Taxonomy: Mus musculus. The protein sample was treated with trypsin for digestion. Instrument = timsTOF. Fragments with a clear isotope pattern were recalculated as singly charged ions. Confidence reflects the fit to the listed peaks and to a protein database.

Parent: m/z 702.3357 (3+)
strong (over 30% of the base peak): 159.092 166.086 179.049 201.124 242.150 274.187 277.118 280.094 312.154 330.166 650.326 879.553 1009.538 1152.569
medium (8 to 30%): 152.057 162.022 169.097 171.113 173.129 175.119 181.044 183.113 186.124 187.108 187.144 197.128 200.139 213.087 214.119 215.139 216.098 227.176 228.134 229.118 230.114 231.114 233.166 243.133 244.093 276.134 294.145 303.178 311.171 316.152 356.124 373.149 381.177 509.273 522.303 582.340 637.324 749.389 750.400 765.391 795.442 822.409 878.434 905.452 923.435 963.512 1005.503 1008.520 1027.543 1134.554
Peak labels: y1 +F = 166.086; y2 +Q = 294.145; y3 +S = 381.177; b2 +AV = 171.113; b5 +TLH = 522.303; b6 +D = 637.324; b7 +Q = 765.391; b8 +G = 822.409; b11 +TTQ = 1152.569; y2-H2O = 276.134; y2-NH3 = 277.118; b9-H2O = 905.452; b11-H2O = 1134.554; int. DLS = 316.152; int. WAD = 373.149; imm W = 159.092
Rank 1: AVTLHDQGTTQWADLSSQF (almost certain)
Modifications: none; Chemical formula: C92H137N25O32; Mass error: -0.4 ppm; Bonds covered: 9 of 18; Protein match: Ubiquitin-like modifier-activating enzyme 1 (Uba1, Q02053); Observed mass: 2103.985 Da; Residues the ladder does not order: A1-V2, T3-H5, T9-Q11, W12-S16